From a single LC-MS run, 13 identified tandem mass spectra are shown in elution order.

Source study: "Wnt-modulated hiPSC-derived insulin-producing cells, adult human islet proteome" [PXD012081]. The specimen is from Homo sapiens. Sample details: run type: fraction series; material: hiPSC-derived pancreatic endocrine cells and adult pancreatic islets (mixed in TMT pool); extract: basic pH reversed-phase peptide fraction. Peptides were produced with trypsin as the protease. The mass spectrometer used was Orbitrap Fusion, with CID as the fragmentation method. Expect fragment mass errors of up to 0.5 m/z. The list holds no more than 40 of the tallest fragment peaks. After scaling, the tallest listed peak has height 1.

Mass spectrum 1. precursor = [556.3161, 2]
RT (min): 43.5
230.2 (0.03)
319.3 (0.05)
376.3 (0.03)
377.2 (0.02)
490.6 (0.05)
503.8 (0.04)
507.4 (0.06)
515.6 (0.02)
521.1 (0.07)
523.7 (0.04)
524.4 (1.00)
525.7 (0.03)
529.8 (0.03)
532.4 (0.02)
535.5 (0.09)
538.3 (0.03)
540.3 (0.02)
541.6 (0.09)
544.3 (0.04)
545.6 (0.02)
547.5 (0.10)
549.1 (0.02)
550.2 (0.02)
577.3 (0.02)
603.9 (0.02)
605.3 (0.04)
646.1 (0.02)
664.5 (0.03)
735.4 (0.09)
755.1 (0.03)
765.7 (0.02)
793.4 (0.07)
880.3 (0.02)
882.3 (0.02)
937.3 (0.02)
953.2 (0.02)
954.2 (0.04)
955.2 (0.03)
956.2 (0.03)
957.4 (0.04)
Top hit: [+229.1629]-M[+15.9949]LSRFGR - probable
Molecular formula: C45[13C]4H83N14[15N]O12S
Observed mass: 1110.618 Da
Ion assignments: b_2 490.6 | y_4 535.5 | p-18^2 547.5 | b_3 577.3 | y_6 735.4

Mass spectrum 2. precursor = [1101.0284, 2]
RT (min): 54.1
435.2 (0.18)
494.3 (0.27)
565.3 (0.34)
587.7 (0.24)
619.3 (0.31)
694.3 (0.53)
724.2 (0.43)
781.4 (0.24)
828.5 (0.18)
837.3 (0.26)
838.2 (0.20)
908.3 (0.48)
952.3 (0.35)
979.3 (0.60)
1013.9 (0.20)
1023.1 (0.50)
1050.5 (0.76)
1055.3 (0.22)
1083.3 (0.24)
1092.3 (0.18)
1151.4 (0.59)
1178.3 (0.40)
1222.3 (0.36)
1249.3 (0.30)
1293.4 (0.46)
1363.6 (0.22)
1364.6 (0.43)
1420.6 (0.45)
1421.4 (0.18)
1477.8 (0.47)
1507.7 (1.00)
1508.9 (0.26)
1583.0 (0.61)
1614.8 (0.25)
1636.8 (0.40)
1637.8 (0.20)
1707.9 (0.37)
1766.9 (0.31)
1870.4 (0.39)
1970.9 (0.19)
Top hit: [+229.1629]-TYAESGNAQAAAIC[+57.0215]EYPR - secure
Molecular formula: C91[13C]4H146N25[15N]O32S
Observed mass: 2200.042 Da
Ion assignments: y_3 435.2 | b_2 494.3 | b_3 565.3 | b_4 694.3 | y_5 724.2 | b_5 781.4 | y_6 837.3 | y_7 908.3 | b_7 952.3 | y_8 979.3 | b_8 1023.1 | y_9 1050.5 | p-18^2 1092.3 | b_9 1151.4 | y_10 1178.3 | b_10 1222.3 | y_11 1249.3 | b_11 1293.4 | y_12 1363.6 | b_12 1364.6 | y_13 1420.6 | y_13+i 1421.4 | b_13 1477.8 | y_14 1507.7 | y_14+i 1508.9 | y_15 1636.8 | y_16 1707.9 | b_15 1766.9

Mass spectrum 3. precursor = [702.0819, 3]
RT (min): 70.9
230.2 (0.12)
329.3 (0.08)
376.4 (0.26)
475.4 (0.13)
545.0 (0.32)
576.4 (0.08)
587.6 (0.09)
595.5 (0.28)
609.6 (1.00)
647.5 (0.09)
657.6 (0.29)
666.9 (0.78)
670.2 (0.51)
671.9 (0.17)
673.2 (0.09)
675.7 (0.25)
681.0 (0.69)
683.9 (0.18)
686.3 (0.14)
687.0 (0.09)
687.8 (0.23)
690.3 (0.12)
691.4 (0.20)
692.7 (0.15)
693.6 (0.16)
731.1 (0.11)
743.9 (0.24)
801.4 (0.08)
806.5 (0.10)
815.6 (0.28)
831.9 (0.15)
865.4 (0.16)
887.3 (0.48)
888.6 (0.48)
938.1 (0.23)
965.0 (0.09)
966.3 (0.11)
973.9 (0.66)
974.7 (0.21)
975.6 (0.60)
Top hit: [+229.1629]-VIC[+57.0215]K[+229.1629]EEPVSEVK[+229.1629] - secure
Molecular formula: C85[13C]12H165N18[15N]3O27S
Observed mass: 2103.224 Da
Ion assignments: b_1 329.3 | y_1 376.4 | y_2 475.4 | b_5^2 545.0 | b_6^2 609.6 | y_4 691.4 | b_10-18^2 806.5 | b_10^2 815.6 | y_10^2 831.9 | b_11^2 865.4 | y_6 887.3 | y_11^2 888.6

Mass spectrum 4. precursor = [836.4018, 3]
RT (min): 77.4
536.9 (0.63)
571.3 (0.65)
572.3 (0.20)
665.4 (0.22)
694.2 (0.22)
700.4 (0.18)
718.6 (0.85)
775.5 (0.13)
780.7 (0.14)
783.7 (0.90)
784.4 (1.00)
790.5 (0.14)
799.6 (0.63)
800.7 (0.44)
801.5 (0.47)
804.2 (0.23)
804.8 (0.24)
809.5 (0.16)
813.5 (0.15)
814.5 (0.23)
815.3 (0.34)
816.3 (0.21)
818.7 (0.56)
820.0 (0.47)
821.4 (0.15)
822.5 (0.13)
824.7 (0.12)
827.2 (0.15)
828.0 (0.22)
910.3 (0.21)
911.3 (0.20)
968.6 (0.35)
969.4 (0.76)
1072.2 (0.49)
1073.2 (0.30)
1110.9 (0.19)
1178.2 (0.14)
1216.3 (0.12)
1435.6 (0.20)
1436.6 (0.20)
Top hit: [+229.1629]-LSC[+57.0215]TEHDPC[+57.0215]GPNPLEPGEIR - secure
Molecular formula: C102[13C]4H168N29[15N]O36S2
Observed mass: 2506.184 Da
Ion assignments: b_7^2 536.9 | y_5 571.3 | y_5+i 572.3 | b_9^2 665.4 | b_10^2 694.2 | y_13^2 718.6 | y_14^2 775.5 | b_12^2 799.6 | b_5 820.0 | y_8 910.3 | b_15^2 969.4 | b_7 1072.2 | b_7+i 1073.2 | b_18^2 1110.9 | y_11 1178.2 | y_13 1435.6 | y_13+i 1436.6

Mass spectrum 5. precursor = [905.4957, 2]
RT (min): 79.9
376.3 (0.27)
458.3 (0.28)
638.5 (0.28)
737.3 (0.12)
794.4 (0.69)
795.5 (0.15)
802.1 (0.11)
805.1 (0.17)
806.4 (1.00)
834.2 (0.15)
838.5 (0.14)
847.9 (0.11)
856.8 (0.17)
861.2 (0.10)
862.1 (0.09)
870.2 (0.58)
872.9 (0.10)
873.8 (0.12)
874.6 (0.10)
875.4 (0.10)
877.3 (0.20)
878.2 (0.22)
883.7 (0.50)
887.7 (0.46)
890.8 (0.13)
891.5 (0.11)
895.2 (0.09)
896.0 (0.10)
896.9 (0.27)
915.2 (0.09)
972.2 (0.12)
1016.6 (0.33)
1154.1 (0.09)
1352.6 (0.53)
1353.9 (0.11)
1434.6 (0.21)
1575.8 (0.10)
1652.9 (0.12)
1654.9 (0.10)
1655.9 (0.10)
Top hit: [+229.1629]-VEPC[+57.0215]SLTPGYTK[+229.1629] - probable
Molecular formula: C75[13C]8H134N16[15N]2O24S
Observed mass: 1808.977 Da
Ion assignments: y_1 376.3 | b_2 458.3 | y_5 794.4 | y_5+i 795.5 | b_5 802.1 | b_6 915.2 | b_7 1016.6 | y_10 1352.6 | b_11 1434.6

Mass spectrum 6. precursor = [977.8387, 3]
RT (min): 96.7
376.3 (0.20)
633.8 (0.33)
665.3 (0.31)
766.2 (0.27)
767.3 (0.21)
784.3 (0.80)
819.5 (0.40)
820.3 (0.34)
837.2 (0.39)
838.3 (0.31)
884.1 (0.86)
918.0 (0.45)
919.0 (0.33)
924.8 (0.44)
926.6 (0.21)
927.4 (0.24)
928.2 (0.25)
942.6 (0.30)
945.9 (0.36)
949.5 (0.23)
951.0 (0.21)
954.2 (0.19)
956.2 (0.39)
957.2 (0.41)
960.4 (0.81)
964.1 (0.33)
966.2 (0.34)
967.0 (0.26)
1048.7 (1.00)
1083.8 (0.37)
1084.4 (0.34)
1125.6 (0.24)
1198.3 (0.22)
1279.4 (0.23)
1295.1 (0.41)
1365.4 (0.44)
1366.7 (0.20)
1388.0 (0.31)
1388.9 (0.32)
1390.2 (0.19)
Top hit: [+229.1629]-DASFEK[+229.1629]EATEAQSLEATC[+57.0215]EK[+229.1629] - probable
Molecular formula: C116[13C]12H206N27[15N]3O45S
Observed mass: 2930.494 Da
Ion assignments: y_1 376.3 | y_3 665.3 | y_4 766.2 | b_10^2 784.3 | b_11^2 819.5 | y_5 837.2 | b_13-18^2 918.0 | b_13^2 927.4 | y_6 966.2 | b_16^2 1083.8 | y_10 1365.4

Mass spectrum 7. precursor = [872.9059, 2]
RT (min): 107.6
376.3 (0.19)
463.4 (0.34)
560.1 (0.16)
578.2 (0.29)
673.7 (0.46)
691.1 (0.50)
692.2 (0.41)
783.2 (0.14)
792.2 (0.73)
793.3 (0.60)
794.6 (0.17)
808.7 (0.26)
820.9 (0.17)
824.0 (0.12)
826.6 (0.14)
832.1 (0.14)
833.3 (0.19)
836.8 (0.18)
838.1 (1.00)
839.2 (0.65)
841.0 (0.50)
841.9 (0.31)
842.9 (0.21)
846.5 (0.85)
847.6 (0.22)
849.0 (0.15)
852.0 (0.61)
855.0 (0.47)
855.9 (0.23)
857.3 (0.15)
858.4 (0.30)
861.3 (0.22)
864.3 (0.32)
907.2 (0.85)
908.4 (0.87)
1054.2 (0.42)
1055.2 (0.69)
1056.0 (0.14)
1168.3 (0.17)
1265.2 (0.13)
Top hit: [+42.0106]-SGDEM[+15.9949]IFDPTMSK[+229.1629] - secure
Molecular formula: C71[13C]4H118N15[15N]O27S2
Observed mass: 1743.797 Da
Ion assignments: y_1 376.3 | y_2 463.4 | b_5-18 560.1 | b_5 578.2 | b_6 691.1 | y_5 792.2 | y_12^2 808.7 | b_7 838.1 | b_7+i 839.2 | y_6 907.2 | y_7 1054.2

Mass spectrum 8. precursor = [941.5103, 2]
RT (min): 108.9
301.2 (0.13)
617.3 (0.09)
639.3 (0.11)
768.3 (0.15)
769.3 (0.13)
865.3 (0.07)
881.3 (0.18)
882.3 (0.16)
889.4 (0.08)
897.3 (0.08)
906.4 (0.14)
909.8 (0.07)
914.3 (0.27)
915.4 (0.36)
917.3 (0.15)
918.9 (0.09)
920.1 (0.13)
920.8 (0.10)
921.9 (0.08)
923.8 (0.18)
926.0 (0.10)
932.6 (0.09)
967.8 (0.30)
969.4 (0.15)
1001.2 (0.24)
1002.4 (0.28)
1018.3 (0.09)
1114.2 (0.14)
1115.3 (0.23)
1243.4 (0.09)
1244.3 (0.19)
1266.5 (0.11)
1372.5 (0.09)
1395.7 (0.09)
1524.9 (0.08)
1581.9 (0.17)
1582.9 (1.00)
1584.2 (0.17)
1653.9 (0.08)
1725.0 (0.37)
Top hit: [+229.1629]-APLQELSPAEEEALR - probable
Molecular formula: C79[13C]4H137N20[15N]O28
Observed mass: 1881.006 Da
Ion assignments: b_1 301.2 | y_5 617.3 | b_4 639.3 | b_5 768.3 | b_6 881.3 | y_8-17 897.3 | y_8 914.3 | p-18^2 932.6 | y_9 1001.2 | y_10 1114.2 | y_11 1243.4 | y_14 1581.9

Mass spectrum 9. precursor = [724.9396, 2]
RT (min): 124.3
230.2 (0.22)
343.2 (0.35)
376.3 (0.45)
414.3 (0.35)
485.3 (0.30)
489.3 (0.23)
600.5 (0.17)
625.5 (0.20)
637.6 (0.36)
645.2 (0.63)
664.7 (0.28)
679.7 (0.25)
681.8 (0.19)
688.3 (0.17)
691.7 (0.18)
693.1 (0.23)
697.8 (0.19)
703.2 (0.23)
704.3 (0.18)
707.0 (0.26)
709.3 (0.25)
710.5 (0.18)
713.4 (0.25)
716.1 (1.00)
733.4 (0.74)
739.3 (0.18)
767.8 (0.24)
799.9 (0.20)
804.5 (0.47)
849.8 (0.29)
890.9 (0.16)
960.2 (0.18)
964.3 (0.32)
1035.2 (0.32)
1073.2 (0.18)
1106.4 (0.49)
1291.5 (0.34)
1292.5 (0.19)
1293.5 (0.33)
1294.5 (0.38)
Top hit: [+229.1629]-LAAC[+57.0215]APFLK[+229.1629] - secure
Molecular formula: C62[13C]8H115N13[15N]2O15S
Observed mass: 1447.865 Da
Ion assignments: b_1 343.2 | y_1 376.3 | b_2 414.3 | b_3 485.3 | y_2 489.3 | b_4 645.2 | a_5 688.3 | p-18^2 716.1 | y_4 733.4 | y_5 804.5 | b_7 960.2 | y_6 964.3 | y_7 1035.2 | y_8 1106.4

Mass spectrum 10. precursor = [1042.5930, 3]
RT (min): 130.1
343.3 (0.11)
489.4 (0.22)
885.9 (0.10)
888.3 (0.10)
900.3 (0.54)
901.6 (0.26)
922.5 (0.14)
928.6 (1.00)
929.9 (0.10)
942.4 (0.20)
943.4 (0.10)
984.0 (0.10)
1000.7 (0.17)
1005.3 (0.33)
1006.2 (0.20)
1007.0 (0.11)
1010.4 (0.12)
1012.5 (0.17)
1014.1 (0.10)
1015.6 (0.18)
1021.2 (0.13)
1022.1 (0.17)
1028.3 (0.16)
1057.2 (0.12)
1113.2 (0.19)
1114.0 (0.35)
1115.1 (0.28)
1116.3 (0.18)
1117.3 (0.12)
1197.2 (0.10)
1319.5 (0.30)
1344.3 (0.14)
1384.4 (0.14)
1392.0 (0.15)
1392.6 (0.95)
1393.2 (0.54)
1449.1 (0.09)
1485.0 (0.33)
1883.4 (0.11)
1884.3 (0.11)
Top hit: [+229.1629]-LPPTTTC[+57.0215]QQQK[+229.1629]EELLPAQDIK[+229.1629] - probable
Molecular formula: C129[13C]12H236N31[15N]3O42S
Observed mass: 3124.757 Da
Ion assignments: b_1 343.3 | y_2 489.4 | y_6 900.3 | y_20^3 928.6 | b_13^2 1000.7 | b_14^2 1057.2 | b_15^2 1114.0 | b_19^2 1319.5 | b_10 or y_10 1384.4 | y_20^2 1392.6

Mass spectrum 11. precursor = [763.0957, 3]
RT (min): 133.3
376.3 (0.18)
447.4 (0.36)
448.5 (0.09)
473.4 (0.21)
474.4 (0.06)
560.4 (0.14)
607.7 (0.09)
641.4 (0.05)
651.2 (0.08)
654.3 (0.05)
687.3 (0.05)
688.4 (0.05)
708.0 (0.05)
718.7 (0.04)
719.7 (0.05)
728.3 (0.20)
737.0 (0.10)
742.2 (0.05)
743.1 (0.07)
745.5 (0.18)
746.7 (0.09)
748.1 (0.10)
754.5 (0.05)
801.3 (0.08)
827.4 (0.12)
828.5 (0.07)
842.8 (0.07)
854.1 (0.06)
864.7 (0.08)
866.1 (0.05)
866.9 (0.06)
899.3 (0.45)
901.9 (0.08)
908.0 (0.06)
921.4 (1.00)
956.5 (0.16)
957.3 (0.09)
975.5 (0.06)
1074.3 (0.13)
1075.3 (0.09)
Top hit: [+229.1629]-QLVASVSC[+57.0215]PELEGQIAK[+229.1629] - secure
Molecular formula: C94[13C]8H173N23[15N]2O31S
Observed mass: 2286.265 Da
Ion assignments: y_1 376.3 | y_2 447.4 | y_2+i 448.5 | y_3 560.4 | y_9^2 607.7 | b_4 641.4 | y_10^2 687.3 | y_4 688.4 | b_5 728.3 | y_5 745.5 | b_6 827.4 | b_6+i 828.5 | b_14^2 864.7 | b_15^2 921.4 | b_16^2 or y_16-18^2 956.5

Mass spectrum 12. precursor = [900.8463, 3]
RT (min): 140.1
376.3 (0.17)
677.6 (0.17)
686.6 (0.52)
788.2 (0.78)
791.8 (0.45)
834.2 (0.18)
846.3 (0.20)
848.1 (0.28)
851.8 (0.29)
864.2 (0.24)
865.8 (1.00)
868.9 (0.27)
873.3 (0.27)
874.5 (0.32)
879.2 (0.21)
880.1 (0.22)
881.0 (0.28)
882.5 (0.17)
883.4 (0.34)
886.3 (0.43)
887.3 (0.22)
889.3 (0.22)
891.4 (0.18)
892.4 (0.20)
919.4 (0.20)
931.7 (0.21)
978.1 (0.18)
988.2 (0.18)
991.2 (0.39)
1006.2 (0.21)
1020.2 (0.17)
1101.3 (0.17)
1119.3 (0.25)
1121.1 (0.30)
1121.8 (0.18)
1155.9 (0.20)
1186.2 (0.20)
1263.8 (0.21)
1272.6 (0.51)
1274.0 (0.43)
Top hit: [+229.1629]-TETTSLGSLPLPAGPPATAPARPLR - probable
Molecular formula: C117[13C]4H203N32[15N]O36
Observed mass: 2699.517 Da
Ion assignments: y_14^2 686.6 | y_16^2 791.8 | a_6 834.2 | y_17^2 848.1 | y_8-17 864.2 | b_16-18^2 865.8 | b_16^2 874.5 | y_8 881.0 | y_18-18^2 882.5 | y_18^2 891.4 | b_7 919.4 | b_8-18 988.2 | b_8 1006.2 | y_21^2 1020.2 | b_9-18 1101.3 | b_9 1119.3 | y_23^2 1121.1 | b_24^2 1263.8

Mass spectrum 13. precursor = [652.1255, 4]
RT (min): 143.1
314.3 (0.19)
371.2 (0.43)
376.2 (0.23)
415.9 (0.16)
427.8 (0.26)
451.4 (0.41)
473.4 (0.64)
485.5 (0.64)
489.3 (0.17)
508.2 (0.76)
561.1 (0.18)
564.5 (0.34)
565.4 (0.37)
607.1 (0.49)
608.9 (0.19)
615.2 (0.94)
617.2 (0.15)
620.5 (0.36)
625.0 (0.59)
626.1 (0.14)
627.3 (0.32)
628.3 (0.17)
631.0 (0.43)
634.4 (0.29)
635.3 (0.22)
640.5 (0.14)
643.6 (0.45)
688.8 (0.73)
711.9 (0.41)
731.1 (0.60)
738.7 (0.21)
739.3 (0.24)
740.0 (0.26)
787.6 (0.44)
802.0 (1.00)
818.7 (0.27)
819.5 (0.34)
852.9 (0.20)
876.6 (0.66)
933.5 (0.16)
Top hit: [+229.1629]-YPHNLDC[+57.0215]TFTILAK[+229.1629]PK[+229.1629] - secure
Molecular formula: C112[13C]12H196N25[15N]3O30S
Observed mass: 2604.473 Da
Ion assignments: b_3^2 314.3 | b_4^2 371.2 | y_1 376.2 | y_3^2 415.9 | b_5^2 427.8 | y_2 473.4 | b_6^2 485.5 | b_7^2 565.4 | b_3 627.3 | y_8^2 688.8 | b_14^3 711.9 | y_9^2 739.3 | b_10^2 740.0 | b_12^2 852.9 | y_11^2 876.6 | y_12^2 933.5